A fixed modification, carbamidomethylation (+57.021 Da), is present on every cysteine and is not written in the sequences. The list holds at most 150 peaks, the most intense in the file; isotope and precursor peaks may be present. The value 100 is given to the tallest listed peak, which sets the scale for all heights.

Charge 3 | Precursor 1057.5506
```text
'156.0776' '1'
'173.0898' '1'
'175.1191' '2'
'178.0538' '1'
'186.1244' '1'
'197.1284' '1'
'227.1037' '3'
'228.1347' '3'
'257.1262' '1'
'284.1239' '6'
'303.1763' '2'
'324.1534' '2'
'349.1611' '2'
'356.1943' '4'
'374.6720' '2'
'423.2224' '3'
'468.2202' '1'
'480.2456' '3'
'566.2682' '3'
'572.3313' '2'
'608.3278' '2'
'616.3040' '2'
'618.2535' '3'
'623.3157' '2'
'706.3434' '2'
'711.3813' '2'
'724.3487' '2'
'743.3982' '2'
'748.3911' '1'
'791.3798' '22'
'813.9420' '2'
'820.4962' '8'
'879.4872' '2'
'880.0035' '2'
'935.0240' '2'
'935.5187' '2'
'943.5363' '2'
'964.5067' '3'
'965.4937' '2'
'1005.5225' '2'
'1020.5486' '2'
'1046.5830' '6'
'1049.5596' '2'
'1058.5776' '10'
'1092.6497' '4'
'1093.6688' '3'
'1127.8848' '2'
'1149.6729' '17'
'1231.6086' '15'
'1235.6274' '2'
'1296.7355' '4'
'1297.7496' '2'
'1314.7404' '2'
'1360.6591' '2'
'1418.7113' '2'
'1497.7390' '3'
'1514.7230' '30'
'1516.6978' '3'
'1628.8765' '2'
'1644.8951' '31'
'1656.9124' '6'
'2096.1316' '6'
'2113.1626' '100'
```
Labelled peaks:
156.0776 y1+
566.2682 y6+
791.3798 y8+
1005.5225 y10+
1231.6086 y12+
616.3040 y12++
1360.6591 y13+
1514.7230 y15+
820.4962 b8+
1046.5830 b10+
572.3313 b11++
1656.9124 b16+
1296.7355 b13-NH3+
257.1262 internal ANA
284.1239 internal PGE
324.1534 internal PEP
423.2224 internal PEPV
1297.7496 b13-NH3+ 13C
Shortlist:
1. VLGKPEPVPEPVAETLPGEPETLPQGPANAH [0.90]
Molecular formula: C142H224N36O46 | Theoretical neutral mass: 3169.6295 Da | Intensity explained: 32% | Cleavages seen: 10 of 30 | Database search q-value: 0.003 | Protein's organism: Mus musculus | Specificity: one end was not made by the enzyme | Order not shown by the fragments: V1-V8, P9-E10, V12-L16, P17-G18, P20-E21, T22-L23, P24-Q25, G26-A30

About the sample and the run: Species: Mus musculus. The sample: strain: EGFP-SSC cell line; material: spermatogonial stem cell lysate; treatment: H3S10ph peptide bait; time: 48 h differentiation co-culture; extract: biotin-streptavidin peptide pull-down, on-bead digest. The proteins had been digested by trypsin. Tandem mass spectra were obtained on Orbitrap Fusion Lumos. The peak lists were processed by MaxQuant, which moves fragments of known charge to their 1+ m/z.